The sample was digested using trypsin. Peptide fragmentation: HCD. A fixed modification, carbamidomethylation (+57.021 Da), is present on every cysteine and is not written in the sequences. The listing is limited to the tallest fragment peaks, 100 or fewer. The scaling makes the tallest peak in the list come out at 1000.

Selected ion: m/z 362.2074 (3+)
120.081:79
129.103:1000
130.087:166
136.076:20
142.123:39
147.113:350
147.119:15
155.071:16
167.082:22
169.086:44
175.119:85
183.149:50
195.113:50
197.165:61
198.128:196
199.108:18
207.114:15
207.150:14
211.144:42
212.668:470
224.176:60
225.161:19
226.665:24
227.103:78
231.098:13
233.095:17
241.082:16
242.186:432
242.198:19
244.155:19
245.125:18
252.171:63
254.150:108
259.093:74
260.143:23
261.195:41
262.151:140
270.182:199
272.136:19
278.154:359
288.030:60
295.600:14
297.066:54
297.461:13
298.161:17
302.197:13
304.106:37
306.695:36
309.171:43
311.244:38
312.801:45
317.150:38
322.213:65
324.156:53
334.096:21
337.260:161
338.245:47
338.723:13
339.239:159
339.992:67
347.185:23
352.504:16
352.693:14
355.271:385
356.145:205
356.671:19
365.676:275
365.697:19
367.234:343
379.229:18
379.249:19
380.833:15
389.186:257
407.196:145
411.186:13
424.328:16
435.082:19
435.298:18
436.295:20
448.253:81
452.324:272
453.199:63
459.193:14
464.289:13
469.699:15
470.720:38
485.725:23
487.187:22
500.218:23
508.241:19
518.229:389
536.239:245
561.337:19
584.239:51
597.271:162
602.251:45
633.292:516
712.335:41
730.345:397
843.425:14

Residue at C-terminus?
Lysine, i.e. K.

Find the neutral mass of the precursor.
Result 1083.600 Da; calc: (m/z − 1.00728) × 3.

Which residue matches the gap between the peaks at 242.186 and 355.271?
The residue mass of leucine or isoleucine (L/I) is 113.084, which matches the gap of 113.085.

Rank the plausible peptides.
LKIPPEEMK
ID confidence: 99%

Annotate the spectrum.
147.113 y1
278.154 y2
407.196 y3
536.239 y4
633.292 y5
317.150 y5 2+
730.345 y6
365.676 y6 2+
843.425 y7
242.186 b2
355.271 b3
452.324 b4
226.665 b4 2+
129.103 y1-H2O
130.087 y1-NH3
260.143 y2-H2O
389.186 y3-H2O
518.229 y4-H2O
712.335 y6-H2O
356.671 y6-H2O 2+
224.176 b2-H2O
225.161 b2-NH3
337.260 b3-H2O
338.245 b3-NH3
435.298 b4-NH3
424.328 a4
183.149 int. IP-CO
195.113 int. PP
199.108 int. PE-CO
211.144 int. IP
227.103 int. PE
231.098 int. EE-CO
241.082 int. EE-H2O
259.093 int. EE
324.156 int. PPE
339.239 int. KIP
356.145 int. PEE
436.295 int. KIPP
453.199 int. PPEE
487.187 int. PEEM
584.239 int. PPEEM

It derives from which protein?
Cytoplasmic dynein 1 light intermediate chain 1 (DYNC1LI1, Q9Y6G9), residues 176 to 184.

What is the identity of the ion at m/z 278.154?
m/z 278.154 corresponds to y2, i.e. the last 2 residues (MK), charge 1+.